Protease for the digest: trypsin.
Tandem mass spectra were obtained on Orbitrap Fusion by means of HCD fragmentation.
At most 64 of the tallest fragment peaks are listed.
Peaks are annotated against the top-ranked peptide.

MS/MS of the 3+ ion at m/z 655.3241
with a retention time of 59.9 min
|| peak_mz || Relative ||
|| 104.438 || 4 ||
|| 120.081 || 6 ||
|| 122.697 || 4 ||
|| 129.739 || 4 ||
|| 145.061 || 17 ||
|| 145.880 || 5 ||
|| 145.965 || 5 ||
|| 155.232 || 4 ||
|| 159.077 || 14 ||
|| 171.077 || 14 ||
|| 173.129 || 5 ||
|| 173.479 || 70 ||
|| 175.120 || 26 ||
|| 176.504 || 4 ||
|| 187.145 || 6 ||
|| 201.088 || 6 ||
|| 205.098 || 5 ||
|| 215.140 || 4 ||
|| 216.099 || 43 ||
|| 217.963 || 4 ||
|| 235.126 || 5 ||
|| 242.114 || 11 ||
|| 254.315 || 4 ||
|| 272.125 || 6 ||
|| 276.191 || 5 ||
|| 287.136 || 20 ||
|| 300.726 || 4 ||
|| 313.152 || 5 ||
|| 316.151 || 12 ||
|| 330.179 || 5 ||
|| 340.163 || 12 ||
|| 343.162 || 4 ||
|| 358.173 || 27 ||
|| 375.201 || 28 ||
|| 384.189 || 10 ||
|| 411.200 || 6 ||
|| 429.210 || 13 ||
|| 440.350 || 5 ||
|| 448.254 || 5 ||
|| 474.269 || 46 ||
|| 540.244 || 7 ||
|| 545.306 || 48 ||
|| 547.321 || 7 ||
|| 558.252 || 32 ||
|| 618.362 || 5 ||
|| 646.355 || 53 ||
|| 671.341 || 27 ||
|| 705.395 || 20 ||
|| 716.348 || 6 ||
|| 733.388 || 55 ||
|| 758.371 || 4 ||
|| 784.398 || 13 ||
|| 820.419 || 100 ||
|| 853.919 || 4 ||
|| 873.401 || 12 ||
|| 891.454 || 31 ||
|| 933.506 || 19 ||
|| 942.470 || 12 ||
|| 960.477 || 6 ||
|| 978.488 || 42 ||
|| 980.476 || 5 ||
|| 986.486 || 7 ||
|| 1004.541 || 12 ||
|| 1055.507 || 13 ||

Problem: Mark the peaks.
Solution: y1 at 175.12, y3 at 375.20, y4 at 474.27, y5 at 545.31, y6 at 646.36, y7 at 733.39, y8 at 820.42, y9 at 891.45, y10 at 978.49, b2 at 145.06, b3 at 216.10, b4 at 287.14, b5 at 358.17, b6 at 429.21, b7 at 558.25, b8 at 671.34, b9 at 758.37, b10 at 873.40, b11 at 986.49, y10-H2O at 960.48, b5-H2O at 340.16, b6-H2O at 411.20, b7-H2O at 540.24, b12-H2O at 1055.51, a5 at 330.18, int. SA at 159.08, int. AE at 201.09, int. AAE at 272.13, int. ISD at 316.15, int. AAAE at 343.16

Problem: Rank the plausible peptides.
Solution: SGAAAAEISDLSASSTAVAER
Match confidence: firm
Further peaks fit a co-eluting peptide: FGTALDSAVSSVR, charge 2, m/z 655.34; its peaks: b2 at 205.10, y4 at 448.25, y5 at 547.32, y6 at 618.36, y7 at 705.40, y9 at 933.51, y10 at 1004.54